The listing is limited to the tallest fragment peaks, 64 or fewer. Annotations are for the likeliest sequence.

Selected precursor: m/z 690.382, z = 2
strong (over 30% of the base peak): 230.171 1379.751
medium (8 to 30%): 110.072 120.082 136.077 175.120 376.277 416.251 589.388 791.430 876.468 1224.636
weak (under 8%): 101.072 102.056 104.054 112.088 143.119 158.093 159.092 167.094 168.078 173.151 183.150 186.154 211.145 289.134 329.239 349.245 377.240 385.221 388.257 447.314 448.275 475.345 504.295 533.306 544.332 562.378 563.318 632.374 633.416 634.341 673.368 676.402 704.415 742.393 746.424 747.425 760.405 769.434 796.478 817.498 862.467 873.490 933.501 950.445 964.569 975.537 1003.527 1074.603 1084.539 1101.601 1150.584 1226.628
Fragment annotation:
mz,ion
175.120,y1 +R
504.295,y4 +VVM
746.424,y6 +LE
1003.527,y9 +AGE
377.240,b1 +[TMT6plex]-F
448.275,b2 +A
634.341,b4 +GE
747.425,b5 +L
876.468,b6 +E
975.537,b7 +V
1074.603,b8 +V
158.093,y1-NH3
289.134,y2-NH3
349.245,a1
1379.751,parent
102.056,immonium E
104.054,immonium M
112.088,immonium R-NH3
120.082,immonium F
230.171,intact tag
Rank 1: [TMT6plex]-FAGELEVVMR (0.99)
PTMs: a TMT 6/10/11-plex tag on the N-terminus | Calculated mass: 1378.7482 Da | Explained intensity: 54% | Backbone bonds with an ion: 8 of 9 | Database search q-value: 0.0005 | Observed mass: 1378.749 Da | Residues whose order the peaks leave open: G3-E4

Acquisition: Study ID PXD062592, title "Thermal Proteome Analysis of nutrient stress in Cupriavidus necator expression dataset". Species: Cupriavidus necator H16. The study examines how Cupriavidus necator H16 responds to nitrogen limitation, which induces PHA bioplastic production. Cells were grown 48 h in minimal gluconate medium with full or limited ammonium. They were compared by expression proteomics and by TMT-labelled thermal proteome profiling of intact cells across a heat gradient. The sample: strain: H16; material: cells. Digest: trypsin. The mass spectrometer was Q Exactive. Charge deconvolution was applied to those fragments whose charge was readable.